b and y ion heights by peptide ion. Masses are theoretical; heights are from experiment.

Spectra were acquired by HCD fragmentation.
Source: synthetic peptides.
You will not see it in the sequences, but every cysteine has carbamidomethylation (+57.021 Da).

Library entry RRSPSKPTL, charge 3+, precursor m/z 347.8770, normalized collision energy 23
132.102  52 "y1"
157.108  7 "b2 2+"
200.624  21 "b3 2+"
233.150  10 "y2"
292.667  6 "b5 2+"
321.695  4 "y6 2+"
330.202  14 "y3"
356.714  100 "b6 2+"
405.241  17 "b7 2+"
443.261  4 "y8 2+"
455.764  86 "b8 2+"
545.329  4 "y5"
642.382  9 "y6"
712.421  3 "b6"
729.414  3 "y7"

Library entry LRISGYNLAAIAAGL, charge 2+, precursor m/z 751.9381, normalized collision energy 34
132.102  11 "y1"
189.123  29 "y2"
260.160  11 "y3"
270.192  2 "b2"
331.198  6 "y4"
383.277  1 "b3"
402.722  14 "b7 2+"
444.282  2 "y5"
459.264  47 "b8 2+"
470.309  1 "b4"
494.782  47 "b9 2+"
530.301  29 "b10 2+"
586.843  5 "b11 2+"
622.362  1 "b12 2+"
690.393  3 "b6"
804.436  33 "b7"
917.520  14 "b8"
988.557  22 "b9"
1059.595  100 "b10"
1172.679  16 "b11"
1243.716  12 "b12"
1314.753  2 "b13"
1371.774  3 "b14"

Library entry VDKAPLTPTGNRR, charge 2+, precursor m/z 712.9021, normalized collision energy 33
175.119  15 "y1"
331.220  2 "y2"
343.198  5 "b3"
414.235  20 "b4"
506.288  27 "y9 2+"
541.807  11 "y10 2+"
605.854  100 "y11 2+"
663.368  6 "y12 2+"
700.385  7 "y6"
801.433  3 "y7"
1011.569  14 "y9"
1082.607  3 "y10"
1250.685  5 "b12"

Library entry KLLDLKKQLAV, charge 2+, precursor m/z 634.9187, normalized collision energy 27
118.086  2 "y1"
189.123  6 "y2"
242.186  8 "b2"
302.207  2 "y3"
355.270  8 "b3"
470.297  14 "b4"
484.319  7 "b8 2+"
514.329  19 "y9 2+"
540.861  59 "b9 2+"
558.361  12 "y5"
570.871  18 "y10 2+"
576.379  100 "b10 2+"
583.381  9 "b5"
686.456  13 "y6"
711.476  8 "b6"
799.540  14 "y7"
914.567  17 "y8"
967.630  6 "b8"
1027.651  27 "y9"
1080.714  3 "b9"
1140.735  11 "y10"

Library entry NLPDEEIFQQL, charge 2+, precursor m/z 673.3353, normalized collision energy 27
132.102  39 "y1"
228.134  78 "b2"
260.160  86 "y2"
535.287  34 "y4"
811.383  100 "b7"
1118.536  86 "y9"

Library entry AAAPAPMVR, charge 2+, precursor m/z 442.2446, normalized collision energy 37
143.081  66 "b2"
175.119  20 "y1"
214.119  5 "b3"
251.644  26 "y4 2+"
274.187  5 "y2"
287.163  1 "y5 2+"
311.171  1 "b4"
335.689  6 "y6 2+"
371.207  1 "y7 2+"
405.228  10 "y3"
502.281  100 "y4"
573.318  36 "y5"
670.370  68 "y6"
741.408  9 "y7"
812.445  1 "y8"

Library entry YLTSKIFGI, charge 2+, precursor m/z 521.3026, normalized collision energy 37
132.102  57 "y1"
189.123  61 "y2"
277.155  100 "b2"
336.192  45 "y3"
378.202  15 "b3"
449.276  14 "y4"
593.329  6 "b5"
664.403  48 "y6"
706.413  13 "b6"
765.451  86 "y7"
853.482  4 "b7"
878.535  9 "y8"

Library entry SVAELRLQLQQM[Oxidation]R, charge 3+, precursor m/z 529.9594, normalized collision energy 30
175.119  1 "y1"
187.108  12 "b2"
258.145  2 "b3"
387.187  1 "b4"
450.213  1 "y3"
544.803  2 "y8 2+"
578.271  1 "y4"
601.345  15 "y9 2+"
633.862  8 "b11 2+"
665.867  14 "y10 2+"
691.356  2 "y5"
701.385  100 "y11 2+"
750.919  1 "y12 2+"
932.498  2 "y7"